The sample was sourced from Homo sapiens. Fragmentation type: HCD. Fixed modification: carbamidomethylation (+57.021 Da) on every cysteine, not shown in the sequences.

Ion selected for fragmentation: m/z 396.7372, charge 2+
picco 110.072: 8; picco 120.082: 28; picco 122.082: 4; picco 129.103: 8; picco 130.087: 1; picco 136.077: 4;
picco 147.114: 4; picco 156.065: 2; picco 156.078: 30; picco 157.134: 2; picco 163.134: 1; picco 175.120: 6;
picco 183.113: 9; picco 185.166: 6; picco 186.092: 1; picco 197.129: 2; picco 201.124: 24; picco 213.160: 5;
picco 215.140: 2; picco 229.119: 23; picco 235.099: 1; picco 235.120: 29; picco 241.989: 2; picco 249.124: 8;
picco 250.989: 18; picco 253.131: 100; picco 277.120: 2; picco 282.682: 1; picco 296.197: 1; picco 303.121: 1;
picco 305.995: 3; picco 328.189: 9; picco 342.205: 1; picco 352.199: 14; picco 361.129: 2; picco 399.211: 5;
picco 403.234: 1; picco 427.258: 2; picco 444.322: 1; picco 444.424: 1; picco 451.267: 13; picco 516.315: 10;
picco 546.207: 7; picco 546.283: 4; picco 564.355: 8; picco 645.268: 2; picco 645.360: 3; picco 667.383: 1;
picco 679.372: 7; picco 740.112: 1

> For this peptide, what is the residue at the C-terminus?
Histidine (H).

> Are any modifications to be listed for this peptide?
No.

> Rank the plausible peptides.
LDIVVPH (0.99)

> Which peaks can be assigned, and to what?
253.131  y2
156.078  y1
235.120  y2-18
201.124  a2
229.119  b2
352.199  y3
451.267  y4
328.189  DIV internal
110.072  Imm-H
564.355  y5
679.372  y6
185.166  IV-28 internal
213.160  IV internal
197.129  VP internal
427.258  DIVV internal
342.205  b3
296.197  VVP internal
282.682  y5^2+

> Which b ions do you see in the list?
b2 and b3.

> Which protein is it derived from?
GDP-Man:Man(3)GlcNAc(2)-PP-Dol alpha-1,2-mannosyltransferase (ALG11, Q2TAA5), residues 424 to 430.